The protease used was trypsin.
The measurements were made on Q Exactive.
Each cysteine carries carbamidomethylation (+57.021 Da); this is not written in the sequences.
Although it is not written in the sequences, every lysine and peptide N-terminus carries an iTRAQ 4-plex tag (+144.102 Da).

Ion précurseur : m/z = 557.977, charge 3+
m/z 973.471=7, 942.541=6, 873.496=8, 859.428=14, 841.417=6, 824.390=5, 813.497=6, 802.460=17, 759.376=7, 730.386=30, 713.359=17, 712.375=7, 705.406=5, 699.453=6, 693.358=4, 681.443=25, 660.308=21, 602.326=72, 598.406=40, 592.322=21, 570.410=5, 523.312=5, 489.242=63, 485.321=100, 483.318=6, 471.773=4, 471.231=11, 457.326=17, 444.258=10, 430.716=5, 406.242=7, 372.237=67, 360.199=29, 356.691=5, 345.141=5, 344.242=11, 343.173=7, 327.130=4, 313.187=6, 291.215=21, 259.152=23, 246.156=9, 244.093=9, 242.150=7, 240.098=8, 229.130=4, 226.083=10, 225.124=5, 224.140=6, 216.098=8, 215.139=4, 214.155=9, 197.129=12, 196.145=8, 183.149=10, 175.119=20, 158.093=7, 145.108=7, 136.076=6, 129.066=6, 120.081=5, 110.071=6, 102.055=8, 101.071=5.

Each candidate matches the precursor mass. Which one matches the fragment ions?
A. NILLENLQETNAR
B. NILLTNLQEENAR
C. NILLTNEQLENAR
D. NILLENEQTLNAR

C: NILLTNEQLENAR. Matched b and y ions stand at 7 for A, 12 for B, 15 for C and 7 for D.

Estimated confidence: 0.99
Ion assignments: 485.32 = b3; 602.33 = y5; 372.24 = b2; 489.24 = y4; 598.41 = b4; 730.39 = y6; 360.20 = y3; 681.44 = b5-H2O; 259.15 = b1; 175.12 = y1; 713.36 = y6-NH3; 457.33 = a3; 859.43 = y7; 197.13 = int. LT-H2O; 471.23 = y4-H2O; 344.24 = a2; 226.08 = int. NE-H2O; 246.16 = y2; 214.16 = int. QL-CO; 244.09 = int. NE; 102.06 = imm(E); 216.10 = int. TN; 158.09 = y1-NH3; 145.11 = intact tag; 973.47 = y8; 242.15 = int. QL; 343.17 = y3-NH3; 712.38 = y6-H2O; 841.42 = y7-H2O; 813.50 = b6; 942.54 = b7; 699.45 = b5; 345.14 = int. TNE; 101.07 = imm(Q); 356.69 = y6-H2O++; 570.41 = a4; 215.14 = int. LT; 327.13 = int. TNE-H2O; 229.13 = y2-NH3